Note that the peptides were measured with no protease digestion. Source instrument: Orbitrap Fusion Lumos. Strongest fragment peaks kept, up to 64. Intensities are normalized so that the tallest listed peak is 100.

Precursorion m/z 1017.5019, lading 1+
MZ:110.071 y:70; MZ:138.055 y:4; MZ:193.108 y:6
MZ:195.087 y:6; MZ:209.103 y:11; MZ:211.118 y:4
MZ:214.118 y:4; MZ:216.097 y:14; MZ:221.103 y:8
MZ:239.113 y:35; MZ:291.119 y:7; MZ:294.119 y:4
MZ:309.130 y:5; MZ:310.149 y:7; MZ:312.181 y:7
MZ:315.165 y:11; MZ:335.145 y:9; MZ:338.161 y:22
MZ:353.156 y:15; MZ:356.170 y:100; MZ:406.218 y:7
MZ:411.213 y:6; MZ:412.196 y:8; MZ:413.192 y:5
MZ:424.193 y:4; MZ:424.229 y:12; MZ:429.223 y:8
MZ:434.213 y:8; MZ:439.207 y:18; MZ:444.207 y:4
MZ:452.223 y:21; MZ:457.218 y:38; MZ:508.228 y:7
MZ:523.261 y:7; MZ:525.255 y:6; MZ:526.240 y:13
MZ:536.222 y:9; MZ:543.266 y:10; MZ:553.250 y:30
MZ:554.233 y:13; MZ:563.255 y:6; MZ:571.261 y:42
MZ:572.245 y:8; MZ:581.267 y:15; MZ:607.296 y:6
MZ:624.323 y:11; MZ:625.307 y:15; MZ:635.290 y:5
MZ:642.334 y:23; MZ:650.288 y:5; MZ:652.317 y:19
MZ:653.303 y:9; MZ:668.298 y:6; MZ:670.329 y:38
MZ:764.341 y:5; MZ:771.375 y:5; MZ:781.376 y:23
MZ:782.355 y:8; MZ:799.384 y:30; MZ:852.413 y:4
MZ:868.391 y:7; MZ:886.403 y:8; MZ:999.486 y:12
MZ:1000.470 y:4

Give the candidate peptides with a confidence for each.
1. FAHTNVESL (firm)

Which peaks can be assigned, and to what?
356.170 = b3+ | 457.218 = b4+ | 571.261 = b5+ | 670.329 = b6+ | 886.403 = b8+ | 852.413 = y8-H2O+ | 439.207 = b4-H2O+ | 553.250 = b5-H2O+ | 554.233 = b5-NH3+ | 652.317 = b6-H2O+ | 653.303 = b6-NH3+ | 868.391 = b8-H2O+ | 429.223 = a4+ | 543.266 = a5+ | 642.334 = a6+ | 999.486 = prec-H2O+ | 1000.470 = prec-NH3+ | 209.103 = AH internal | 211.118 = HT-CO internal | 214.118 = NV internal | 216.097 = TN internal | 221.103 = HT-H2O internal | 239.113 = HT internal | 310.149 = AHT internal | 315.165 = TNV internal | 335.145 = HTN-H2O internal | 353.156 = HTN internal | 424.193 = AHTN internal | 444.207 = TNVE internal | 452.223 = HTNV internal | 110.071 = Imm-H

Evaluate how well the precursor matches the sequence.
Calc. m/z 1017.5000, error +1.9 ppm.